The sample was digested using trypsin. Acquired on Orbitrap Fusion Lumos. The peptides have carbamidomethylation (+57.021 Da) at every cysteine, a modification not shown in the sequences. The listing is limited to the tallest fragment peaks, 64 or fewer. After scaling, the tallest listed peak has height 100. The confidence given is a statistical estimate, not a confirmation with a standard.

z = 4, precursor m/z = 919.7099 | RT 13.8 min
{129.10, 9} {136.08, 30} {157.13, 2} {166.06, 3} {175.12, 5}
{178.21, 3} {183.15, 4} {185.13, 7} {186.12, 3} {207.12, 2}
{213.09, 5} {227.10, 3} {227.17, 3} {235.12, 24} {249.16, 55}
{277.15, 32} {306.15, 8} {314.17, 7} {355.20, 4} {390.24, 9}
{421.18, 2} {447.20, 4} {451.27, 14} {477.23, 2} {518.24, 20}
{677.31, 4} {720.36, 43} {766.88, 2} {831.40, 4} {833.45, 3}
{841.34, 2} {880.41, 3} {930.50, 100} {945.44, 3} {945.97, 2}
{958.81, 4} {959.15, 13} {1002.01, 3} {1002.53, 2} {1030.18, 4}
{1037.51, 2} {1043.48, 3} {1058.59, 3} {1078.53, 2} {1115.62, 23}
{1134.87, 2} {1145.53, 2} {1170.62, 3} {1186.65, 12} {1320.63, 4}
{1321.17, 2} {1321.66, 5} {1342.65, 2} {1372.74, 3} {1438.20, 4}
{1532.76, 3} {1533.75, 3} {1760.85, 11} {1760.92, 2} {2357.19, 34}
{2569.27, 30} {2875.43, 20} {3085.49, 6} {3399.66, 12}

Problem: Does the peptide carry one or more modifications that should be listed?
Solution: No, nothing to report.

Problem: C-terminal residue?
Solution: Arginine, i.e. R.

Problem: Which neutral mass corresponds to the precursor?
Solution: Subtract 1.00728 from the m/z and multiply the result by 4: 3674.810 Da.

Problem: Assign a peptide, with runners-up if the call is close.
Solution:
  YILAEPDPHAPDPEKLELDCWAGKPIPGDLYR	almost certain

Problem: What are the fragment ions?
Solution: Imm-Y = 136.08 | internal-LA-28 = 157.13 | y1 = 175.12 | internal-LA = 185.13 | internal-GK = 186.12 | internal-PH-28 = 207.12 | internal-PD = 213.09 | internal-EP = 227.10 | internal-IL = 227.17 | internal-PH = 235.12 | a2 = 249.16 | b2 = 277.15 | internal-PHA = 306.15 | internal-LAE = 314.17 | internal-PEK = 355.20 | b3 = 390.24 | internal-DPHA = 421.18 | internal-PDPH = 447.20 | y3 = 451.27 | internal-PDPHA = 518.24 | y6 = 720.36 | y13^2 = 766.88 | y7 = 833.45 | y8 = 930.50 | y25^3 = 958.81 | y17^2 = 1002.01 | b28^3 = 1037.51 | y9 = 1058.59 | y10 = 1115.62 | y11 = 1186.65 | y12 = 1372.74 | y13 = 1532.76 | y20 = 2357.19 | y22 = 2569.27 | y30 = 3399.66